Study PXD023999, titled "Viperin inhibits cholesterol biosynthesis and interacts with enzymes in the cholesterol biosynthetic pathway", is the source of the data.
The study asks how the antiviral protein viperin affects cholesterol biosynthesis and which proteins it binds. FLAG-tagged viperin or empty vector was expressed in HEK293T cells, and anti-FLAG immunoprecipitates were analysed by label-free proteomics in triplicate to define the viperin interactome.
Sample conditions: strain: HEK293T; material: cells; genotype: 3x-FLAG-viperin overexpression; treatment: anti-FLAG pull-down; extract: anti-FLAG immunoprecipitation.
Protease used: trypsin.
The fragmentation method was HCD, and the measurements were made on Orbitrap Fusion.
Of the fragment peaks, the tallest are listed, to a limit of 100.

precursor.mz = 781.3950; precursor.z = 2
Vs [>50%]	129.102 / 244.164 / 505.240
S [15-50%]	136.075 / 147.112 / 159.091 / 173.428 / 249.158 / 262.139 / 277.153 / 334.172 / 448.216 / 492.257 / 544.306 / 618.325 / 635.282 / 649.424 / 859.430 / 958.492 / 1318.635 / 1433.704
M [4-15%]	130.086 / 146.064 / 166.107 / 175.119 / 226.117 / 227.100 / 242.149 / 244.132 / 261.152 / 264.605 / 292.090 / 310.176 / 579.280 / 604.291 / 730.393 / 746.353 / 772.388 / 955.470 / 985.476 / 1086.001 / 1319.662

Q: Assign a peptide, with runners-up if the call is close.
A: KDSSSVVEWTQAPK, probability 99%

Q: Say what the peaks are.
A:
mz,ion
129.102,y1-18
130.086,y1-17
147.112,y1
159.091,imm. W
226.117,b2-18
227.100,b2-17
244.132,b2
244.164,y2
544.306,y5
604.291,b6
730.393,y6
772.388,precursor-18(2+)
859.430,y7
958.492,y8
1318.635,b12
1433.704,y13

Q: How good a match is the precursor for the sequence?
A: The expected m/z is 781.3965, making the error -1.9 ppm.

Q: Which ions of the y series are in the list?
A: y1, y2, y5, y6, y7, y8 and y13.